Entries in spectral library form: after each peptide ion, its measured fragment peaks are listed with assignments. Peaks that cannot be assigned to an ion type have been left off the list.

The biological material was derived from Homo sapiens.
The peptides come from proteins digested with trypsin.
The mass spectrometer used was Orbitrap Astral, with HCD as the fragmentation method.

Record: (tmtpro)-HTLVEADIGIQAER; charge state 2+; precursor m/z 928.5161
m=175.119 h=47 (y_1)
m=305.215 h=41 (cleaved tag)
m=414.277 h=23 (a_1)
m=442.278 h=52 (b_1)
m=535.798 h=9 (b_7^2)
m=543.322 h=24 (b_2)
m=638.391 h=11 (b_3-18)
m=656.403 h=21 (b_3)
m=673.359 h=16 (y_6)
m=755.474 h=19 (b_4)
m=769.415 h=13 (y_7-17)
m=786.445 h=100 (y_7)
m=884.448 h=10 (y_8-17)
m=920.012 h=39 (p-17^2)
m=972.521 h=27 (y_9)
m=1070.571 h=10 (b_7)
m=1101.550 h=12 (y_10)
m=1414.753 h=13 (y_13)
Confidence: 90%

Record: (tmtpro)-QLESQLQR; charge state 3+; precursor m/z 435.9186
m=175.118 h=9 (y_1)
m=216.097 h=15 (int SQ)
m=303.177 h=9 (y_2)
m=305.214 h=22 (cleaved tag)
m=405.276 h=14 (a_1)
m=416.261 h=50 (y_3)
m=433.271 h=100 (b_1)
m=546.357 h=43 (b_2)
m=675.399 h=15 (b_3)
m=742.384 h=29 (y_6-18)
m=760.394 h=30 (y_6)
Confidence: 98%